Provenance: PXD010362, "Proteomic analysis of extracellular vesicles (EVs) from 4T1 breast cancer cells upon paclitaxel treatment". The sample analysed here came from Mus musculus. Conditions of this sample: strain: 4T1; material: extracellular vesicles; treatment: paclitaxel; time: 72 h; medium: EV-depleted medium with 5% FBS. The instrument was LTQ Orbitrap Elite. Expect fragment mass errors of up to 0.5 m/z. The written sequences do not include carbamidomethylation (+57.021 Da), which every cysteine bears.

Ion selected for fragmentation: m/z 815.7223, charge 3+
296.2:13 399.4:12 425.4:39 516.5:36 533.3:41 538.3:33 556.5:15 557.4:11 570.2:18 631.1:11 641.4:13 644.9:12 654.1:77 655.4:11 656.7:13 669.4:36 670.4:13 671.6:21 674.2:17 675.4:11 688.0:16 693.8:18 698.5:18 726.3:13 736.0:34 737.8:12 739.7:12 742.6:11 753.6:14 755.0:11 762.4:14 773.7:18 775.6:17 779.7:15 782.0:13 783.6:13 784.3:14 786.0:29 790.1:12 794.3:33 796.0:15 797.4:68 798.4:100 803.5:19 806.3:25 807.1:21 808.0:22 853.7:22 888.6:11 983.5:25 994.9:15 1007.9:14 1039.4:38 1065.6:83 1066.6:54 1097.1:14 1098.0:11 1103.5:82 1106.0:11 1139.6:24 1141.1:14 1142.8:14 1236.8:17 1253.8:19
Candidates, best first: no reliable match